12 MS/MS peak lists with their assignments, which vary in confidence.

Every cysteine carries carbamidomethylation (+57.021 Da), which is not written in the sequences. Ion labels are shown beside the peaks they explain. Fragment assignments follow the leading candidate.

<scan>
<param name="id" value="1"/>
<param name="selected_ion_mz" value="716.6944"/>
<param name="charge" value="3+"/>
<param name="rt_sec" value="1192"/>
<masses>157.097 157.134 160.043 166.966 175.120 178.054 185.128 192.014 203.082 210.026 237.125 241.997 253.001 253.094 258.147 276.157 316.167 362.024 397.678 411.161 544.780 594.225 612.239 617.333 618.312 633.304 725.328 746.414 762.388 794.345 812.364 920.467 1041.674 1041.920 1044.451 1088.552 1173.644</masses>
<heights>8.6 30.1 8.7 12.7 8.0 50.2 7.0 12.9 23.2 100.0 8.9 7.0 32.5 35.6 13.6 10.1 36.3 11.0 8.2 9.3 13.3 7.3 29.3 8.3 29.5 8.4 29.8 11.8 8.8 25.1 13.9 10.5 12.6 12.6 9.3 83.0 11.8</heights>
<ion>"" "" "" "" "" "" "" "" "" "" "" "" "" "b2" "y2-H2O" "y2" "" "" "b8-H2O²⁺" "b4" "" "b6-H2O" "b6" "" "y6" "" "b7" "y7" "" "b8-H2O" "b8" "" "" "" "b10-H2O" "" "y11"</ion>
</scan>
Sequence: HDSASNISYSLNIKGLGN(deam)EK, probability 0.85; alternatively another sequence or form, probability 0.15
Elemental formula: C91H146N26O34; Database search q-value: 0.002

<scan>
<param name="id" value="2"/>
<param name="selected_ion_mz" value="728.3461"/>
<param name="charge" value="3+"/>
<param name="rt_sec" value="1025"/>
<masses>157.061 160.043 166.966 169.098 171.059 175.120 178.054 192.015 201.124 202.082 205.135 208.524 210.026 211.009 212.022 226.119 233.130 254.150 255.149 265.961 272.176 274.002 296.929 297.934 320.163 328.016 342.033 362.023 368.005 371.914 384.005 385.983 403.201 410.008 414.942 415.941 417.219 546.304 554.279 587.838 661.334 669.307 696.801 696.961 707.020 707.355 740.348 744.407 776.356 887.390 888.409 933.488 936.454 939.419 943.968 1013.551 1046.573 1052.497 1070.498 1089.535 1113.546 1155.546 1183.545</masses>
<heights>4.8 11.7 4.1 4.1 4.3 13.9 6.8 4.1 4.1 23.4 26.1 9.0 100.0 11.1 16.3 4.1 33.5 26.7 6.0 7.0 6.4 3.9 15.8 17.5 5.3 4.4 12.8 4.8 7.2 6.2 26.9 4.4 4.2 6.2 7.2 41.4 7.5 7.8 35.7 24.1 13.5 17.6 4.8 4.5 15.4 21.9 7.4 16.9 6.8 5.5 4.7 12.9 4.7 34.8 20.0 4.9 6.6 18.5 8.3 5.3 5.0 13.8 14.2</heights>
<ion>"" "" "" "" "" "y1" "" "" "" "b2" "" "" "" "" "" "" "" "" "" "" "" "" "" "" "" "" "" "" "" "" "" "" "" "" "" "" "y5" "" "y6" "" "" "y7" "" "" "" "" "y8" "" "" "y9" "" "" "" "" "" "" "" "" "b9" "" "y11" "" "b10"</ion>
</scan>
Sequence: SNYEADKYVLIM(ox)AN(deam)HGGGAR, probability 0.90
Elemental formula: C93H143N27O32S; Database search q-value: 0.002

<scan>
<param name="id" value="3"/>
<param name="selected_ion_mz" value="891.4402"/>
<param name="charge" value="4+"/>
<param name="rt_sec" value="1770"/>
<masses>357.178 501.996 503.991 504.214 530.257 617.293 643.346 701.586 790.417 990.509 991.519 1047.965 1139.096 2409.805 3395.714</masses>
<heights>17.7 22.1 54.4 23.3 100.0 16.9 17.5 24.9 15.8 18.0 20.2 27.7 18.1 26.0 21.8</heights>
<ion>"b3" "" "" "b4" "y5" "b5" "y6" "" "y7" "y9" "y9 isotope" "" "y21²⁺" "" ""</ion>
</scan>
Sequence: LNEM(ox)IVYSFGDPSNNFKEGKN(deam)GLSIFLPNGDK picked at isotope +1, probability 0.55; alternatively LNEM(ox)IVYSFGDPSNN(deam)FKEGKNGLSIFLPNGDK picked at isotope +1, probability 0.10; alternatively LNEM(ox)IVYSFGDPSN(deam)NFKEGKNGLSIFLPNGDK picked at isotope +1, probability 0.10; alternatively LNEM(ox)IVYSFGDPSNNFKEGKNGLSIFLPNGDK picked at isotope +2, probability 0.10

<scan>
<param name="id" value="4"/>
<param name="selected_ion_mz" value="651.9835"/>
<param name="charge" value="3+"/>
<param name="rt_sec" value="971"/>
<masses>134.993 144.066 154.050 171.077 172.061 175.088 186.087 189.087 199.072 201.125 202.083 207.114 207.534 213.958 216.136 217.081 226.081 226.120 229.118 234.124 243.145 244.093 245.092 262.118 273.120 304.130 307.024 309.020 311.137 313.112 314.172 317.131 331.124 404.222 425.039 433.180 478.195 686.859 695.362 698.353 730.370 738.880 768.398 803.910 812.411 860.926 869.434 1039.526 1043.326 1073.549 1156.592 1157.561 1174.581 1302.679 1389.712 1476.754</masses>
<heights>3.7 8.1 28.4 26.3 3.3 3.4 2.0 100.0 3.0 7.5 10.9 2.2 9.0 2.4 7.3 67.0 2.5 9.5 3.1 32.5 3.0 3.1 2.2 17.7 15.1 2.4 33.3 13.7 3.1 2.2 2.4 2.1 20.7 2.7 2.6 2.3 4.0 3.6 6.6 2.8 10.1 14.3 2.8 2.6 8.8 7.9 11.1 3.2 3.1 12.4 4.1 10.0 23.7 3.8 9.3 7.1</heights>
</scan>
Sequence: no confident match

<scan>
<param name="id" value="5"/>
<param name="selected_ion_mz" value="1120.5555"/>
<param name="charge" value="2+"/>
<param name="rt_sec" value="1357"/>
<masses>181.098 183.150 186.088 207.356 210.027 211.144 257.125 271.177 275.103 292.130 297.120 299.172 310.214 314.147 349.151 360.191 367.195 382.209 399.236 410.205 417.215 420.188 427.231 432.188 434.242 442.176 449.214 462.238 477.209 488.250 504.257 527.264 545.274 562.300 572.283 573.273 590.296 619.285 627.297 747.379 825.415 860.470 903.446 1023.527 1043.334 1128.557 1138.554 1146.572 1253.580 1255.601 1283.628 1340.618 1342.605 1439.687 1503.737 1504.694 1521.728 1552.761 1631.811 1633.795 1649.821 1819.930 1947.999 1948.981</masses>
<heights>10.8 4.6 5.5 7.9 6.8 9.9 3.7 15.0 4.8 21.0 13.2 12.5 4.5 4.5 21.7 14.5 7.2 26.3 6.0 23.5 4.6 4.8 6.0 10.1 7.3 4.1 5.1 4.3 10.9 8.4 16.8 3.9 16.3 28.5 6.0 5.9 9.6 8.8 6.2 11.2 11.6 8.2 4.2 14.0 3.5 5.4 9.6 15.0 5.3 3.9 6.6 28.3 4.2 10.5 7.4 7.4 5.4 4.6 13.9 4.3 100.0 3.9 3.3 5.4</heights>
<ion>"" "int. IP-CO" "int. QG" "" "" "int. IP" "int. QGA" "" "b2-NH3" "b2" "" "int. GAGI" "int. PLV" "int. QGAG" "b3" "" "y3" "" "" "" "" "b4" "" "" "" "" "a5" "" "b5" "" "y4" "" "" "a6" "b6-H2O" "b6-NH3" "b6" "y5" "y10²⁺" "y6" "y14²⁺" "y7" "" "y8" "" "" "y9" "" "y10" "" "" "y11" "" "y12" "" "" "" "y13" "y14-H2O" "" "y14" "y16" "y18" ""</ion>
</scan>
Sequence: YQGAGIPLVSDDYLKDHGYK picked at isotope +1, probability 0.99
Elemental formula: C102H151N25O32; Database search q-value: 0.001

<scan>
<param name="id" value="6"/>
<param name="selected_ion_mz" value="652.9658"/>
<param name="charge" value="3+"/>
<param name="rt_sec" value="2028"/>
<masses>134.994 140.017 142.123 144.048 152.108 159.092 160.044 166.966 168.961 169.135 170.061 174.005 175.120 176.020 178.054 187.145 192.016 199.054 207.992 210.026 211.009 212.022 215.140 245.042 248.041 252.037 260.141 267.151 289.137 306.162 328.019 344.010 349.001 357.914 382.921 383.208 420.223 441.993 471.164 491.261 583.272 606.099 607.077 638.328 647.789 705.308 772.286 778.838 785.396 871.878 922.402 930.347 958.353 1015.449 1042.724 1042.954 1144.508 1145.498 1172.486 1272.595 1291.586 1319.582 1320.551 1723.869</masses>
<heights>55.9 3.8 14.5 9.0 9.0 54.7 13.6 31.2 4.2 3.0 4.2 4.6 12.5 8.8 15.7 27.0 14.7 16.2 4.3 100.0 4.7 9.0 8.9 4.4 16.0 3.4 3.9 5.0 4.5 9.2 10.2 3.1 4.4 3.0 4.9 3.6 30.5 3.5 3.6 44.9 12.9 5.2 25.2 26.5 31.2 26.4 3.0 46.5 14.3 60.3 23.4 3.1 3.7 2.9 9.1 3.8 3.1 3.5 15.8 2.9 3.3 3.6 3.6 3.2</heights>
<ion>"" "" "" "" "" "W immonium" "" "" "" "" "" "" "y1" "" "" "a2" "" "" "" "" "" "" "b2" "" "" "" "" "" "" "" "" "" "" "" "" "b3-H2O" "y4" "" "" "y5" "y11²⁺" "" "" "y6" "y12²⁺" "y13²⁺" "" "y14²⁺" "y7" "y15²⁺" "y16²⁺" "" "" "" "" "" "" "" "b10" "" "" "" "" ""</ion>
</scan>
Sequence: LTWFDEGTAEFFAGSTR + a sodium ion in place of a proton (+21.982 Da) (site open), probability 0.90

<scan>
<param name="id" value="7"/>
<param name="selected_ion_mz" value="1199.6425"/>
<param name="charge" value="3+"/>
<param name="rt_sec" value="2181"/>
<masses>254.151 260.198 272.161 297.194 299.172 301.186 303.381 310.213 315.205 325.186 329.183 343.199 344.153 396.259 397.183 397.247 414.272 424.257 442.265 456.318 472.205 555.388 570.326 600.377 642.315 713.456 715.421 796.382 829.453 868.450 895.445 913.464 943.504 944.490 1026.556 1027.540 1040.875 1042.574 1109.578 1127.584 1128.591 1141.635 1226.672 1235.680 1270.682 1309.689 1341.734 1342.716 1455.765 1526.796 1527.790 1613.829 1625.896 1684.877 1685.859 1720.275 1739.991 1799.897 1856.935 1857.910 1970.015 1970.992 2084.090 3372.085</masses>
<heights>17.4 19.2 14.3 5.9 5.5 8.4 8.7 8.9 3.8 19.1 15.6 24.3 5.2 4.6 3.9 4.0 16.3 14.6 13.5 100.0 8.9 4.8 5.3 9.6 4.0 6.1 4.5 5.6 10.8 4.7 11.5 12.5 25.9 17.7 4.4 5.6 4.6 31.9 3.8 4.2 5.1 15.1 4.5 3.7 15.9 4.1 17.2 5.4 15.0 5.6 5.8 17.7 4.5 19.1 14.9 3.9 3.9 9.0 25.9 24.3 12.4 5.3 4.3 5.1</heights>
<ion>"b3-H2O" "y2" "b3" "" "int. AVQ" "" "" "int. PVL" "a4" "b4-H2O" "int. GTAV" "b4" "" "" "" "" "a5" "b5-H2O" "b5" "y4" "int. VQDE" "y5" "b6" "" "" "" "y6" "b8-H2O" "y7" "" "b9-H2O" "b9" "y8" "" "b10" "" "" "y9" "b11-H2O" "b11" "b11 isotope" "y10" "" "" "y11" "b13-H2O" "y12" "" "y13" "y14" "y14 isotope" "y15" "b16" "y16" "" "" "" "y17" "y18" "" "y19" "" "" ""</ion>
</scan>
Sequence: LGTAVQDEVITSLGKLIGN(deam)ASANAEVVNNCVPVLK picked at isotope +2, probability 0.85; alternatively another sequence or form, probability 0.15
Elemental formula: C155H264N42O53S

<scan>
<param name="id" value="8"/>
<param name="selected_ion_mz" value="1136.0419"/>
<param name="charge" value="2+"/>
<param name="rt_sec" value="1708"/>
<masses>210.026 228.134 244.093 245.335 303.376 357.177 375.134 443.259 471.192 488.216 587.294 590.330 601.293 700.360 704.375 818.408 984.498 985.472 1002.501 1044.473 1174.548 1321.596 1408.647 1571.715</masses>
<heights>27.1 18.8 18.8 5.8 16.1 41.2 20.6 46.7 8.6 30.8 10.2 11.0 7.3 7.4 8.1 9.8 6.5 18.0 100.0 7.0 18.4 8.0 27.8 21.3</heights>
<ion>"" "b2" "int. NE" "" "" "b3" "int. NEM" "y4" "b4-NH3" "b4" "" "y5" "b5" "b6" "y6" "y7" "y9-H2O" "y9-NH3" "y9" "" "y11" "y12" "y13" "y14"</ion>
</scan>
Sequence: LNEMIVYSFGDPSNNFKE(-h2o)GK, probability 0.80; alternatively another sequence or form, probability 0.20

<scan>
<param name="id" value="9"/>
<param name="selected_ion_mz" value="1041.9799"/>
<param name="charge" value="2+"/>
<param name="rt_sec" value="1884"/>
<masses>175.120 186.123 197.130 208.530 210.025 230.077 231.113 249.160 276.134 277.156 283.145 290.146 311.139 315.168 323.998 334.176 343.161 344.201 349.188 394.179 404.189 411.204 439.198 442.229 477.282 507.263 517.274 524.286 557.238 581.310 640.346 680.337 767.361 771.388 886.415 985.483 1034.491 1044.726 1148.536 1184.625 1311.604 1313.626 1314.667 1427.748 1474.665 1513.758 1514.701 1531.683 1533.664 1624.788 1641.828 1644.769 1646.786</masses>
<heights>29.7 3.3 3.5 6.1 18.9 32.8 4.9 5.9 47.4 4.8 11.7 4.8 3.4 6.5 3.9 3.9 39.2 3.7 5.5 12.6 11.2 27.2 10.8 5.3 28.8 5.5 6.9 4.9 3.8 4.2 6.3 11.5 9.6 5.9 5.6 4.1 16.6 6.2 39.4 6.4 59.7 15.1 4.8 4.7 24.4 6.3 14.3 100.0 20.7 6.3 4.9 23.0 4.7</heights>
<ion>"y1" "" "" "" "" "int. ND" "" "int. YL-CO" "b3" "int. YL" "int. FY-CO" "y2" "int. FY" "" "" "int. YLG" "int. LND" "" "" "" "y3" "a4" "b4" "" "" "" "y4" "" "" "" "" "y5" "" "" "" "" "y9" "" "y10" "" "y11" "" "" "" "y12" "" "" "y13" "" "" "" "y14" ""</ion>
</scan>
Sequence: AGFYLGYYND(-h2o)GLSYLNDR, probability 0.80; alternatively another sequence or form, probability 0.20

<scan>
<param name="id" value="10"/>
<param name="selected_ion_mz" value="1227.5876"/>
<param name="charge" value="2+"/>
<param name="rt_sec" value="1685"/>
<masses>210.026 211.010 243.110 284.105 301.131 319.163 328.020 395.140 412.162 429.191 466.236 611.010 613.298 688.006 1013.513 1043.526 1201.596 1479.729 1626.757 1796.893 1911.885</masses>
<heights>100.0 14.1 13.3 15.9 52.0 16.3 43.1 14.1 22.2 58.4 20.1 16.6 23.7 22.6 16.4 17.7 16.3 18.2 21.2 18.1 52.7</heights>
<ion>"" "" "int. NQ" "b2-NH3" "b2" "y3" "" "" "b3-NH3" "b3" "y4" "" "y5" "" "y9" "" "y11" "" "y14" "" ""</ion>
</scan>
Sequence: WNQINGLFN(deam)YSTGSQKFFGDK picked at isotope +2, probability 0.65; alternatively WNQIN(deam)GLFNYSTGSQKFFGDK picked at isotope +2, probability 0.25

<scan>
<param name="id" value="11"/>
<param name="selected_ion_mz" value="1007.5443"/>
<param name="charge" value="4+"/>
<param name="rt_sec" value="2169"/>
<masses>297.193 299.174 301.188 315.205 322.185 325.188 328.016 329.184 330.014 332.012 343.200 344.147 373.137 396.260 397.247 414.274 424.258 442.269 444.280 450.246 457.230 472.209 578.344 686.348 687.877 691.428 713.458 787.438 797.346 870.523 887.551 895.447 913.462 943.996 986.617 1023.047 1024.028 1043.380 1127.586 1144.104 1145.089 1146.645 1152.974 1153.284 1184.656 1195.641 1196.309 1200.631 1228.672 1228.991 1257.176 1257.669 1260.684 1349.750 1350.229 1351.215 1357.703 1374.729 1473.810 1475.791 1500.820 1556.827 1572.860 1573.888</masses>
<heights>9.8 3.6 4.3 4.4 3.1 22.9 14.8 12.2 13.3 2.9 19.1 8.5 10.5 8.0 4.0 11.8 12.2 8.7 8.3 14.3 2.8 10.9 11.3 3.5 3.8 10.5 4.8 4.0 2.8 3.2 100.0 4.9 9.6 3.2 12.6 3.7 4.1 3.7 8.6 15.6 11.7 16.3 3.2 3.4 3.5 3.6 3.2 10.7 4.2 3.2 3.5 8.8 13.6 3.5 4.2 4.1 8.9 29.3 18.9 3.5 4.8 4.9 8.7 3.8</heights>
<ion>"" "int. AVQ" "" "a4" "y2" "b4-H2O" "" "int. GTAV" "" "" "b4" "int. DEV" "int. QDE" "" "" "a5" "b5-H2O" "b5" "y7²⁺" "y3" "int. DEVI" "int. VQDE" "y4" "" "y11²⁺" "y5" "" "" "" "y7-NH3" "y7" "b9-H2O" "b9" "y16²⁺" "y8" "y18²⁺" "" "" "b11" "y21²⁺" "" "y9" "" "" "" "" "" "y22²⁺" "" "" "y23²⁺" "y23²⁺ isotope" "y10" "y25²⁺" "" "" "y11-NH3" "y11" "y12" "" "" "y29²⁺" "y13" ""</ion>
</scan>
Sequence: LGTAVQDEVITSLGKLIGNASANAEVVNNCVPVLKQFR picked at isotope +2, probability 0.95
Elemental formula: C175H294N50O56S; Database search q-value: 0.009

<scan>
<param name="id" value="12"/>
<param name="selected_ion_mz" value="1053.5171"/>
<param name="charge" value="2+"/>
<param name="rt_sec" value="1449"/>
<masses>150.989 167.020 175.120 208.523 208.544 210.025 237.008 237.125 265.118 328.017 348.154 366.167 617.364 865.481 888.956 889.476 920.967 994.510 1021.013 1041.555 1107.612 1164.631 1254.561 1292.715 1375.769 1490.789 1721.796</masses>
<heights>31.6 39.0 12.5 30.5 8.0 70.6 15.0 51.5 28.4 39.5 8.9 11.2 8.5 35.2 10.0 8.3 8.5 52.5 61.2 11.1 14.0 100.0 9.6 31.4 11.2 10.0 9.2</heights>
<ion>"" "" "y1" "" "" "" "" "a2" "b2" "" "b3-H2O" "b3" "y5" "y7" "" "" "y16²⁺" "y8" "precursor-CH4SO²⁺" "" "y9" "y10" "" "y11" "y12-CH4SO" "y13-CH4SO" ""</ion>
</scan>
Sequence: TYTANDM(ox)KGIETFTEVLR picked at isotope +1, probability 0.99
Elemental formula: C91H145N23O32S; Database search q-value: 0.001

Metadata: Peptides were produced with trypsin as the protease. The peptide ions were fragmented by HCD; the mass spectrometer was Q Exactive HF.